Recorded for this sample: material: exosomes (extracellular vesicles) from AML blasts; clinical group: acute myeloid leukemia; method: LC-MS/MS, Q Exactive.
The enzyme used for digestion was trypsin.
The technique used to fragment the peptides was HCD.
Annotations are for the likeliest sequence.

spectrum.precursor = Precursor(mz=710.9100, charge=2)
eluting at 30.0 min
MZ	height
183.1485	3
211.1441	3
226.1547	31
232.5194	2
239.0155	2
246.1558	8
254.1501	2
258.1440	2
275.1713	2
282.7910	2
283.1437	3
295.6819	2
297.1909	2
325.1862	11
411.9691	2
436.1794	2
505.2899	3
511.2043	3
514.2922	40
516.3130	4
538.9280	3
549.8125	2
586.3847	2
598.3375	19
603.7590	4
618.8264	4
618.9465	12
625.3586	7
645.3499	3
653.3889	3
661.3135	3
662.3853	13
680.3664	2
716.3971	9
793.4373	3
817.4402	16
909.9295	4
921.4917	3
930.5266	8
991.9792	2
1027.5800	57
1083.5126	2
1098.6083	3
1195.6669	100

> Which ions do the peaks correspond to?
275.1713 is y2 +QK, 516.3130 is y4 +IQ, 645.3499 is y5 +E, 716.3971 is y6 +A, 817.4402 is y7 +T, 930.5266 is y8 +L, 1027.5800 is y9 +P, 514.2922 is y9^2, 1098.6083 is y10 +A, 549.8125 is y10^2, 1195.6669 is y11 +P, 598.3375 is y11^2, 662.3853 is y12^2 +K, 226.1547 is b2 +PK, 258.1440 is y2-17, 505.2899 is y9-18^2, 183.1485 is int(PL-28), 211.1441 is int(PL), 297.1909 is int(KPA), 625.3586 is int(PLTAEI)

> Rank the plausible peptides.
PKPAPLTAEIQQK
Probability correct: 99%